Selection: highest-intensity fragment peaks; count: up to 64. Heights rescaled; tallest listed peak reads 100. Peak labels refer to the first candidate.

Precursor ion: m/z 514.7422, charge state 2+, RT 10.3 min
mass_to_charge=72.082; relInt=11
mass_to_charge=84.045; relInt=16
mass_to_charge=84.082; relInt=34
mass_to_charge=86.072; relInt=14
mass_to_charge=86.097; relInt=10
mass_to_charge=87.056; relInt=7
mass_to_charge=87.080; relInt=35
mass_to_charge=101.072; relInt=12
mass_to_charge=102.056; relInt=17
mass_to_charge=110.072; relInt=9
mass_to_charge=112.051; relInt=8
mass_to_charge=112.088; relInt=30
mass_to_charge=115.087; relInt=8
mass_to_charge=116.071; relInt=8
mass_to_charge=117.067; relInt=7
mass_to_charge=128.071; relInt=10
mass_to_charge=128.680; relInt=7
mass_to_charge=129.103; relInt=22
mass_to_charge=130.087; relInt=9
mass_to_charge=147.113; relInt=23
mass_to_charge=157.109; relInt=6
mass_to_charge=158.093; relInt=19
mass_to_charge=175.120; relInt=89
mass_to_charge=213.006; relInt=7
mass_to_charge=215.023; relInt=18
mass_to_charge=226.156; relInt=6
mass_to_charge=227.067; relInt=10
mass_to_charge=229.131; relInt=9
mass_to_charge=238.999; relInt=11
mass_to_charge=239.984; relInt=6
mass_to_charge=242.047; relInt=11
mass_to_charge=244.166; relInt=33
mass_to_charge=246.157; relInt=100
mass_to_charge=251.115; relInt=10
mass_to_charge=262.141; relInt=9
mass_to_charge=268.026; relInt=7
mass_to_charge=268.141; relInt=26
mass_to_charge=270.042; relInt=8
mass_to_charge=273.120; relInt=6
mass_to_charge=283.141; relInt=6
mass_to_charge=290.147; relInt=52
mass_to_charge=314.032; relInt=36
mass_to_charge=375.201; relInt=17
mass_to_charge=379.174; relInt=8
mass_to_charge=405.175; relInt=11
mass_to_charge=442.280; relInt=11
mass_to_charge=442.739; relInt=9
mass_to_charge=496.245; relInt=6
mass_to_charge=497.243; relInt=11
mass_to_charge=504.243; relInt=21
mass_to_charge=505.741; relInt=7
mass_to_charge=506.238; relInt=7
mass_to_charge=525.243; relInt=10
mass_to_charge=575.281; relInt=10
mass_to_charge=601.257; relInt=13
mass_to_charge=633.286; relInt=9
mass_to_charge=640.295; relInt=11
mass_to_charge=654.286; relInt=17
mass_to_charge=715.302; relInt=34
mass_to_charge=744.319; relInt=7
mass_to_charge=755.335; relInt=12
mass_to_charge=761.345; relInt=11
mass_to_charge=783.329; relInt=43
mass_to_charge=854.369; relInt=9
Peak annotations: 84.045 = a1, 101.072 = immonium Q, 102.056 = immonium E, 112.088 = immonium R-17, 157.109 = y1-18, 158.093 = y1-17, 175.120 = y1, 229.131 = y2-17, 246.157 = y2, 251.115 = b2-17, 268.141 = b2, 375.201 = y3, 379.174 = b3-17, 504.243 = y4, 505.741 = precursor-18^2, 506.238 = precursor-18^2 iso1, 525.243 = b4, 633.286 = y5, 654.286 = b5, 744.319 = y6-17, 755.335 = a6, 761.345 = y6, 783.329 = b6, 854.369 = b7
Match: (pyro)-QRQEEEAR - 99%
Modified residues: cyclisation to pyroglutamate on the N-terminus; Formula: C40H65N15O17; Calculated monoisotopic mass: 1027.4683 Da; Error: +1.5 ppm; Explained intensity: 48%; Bonds covered: 6 of 7; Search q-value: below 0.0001; Residues the ladder does not order: Q1-R2

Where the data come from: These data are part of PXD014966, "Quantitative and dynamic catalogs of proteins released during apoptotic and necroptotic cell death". The sample was sourced from Homo sapiens. Sample details: time: 7 h; method: label-free. The proteins underwent trypsin digestion. Peptide fragmentation: HCD.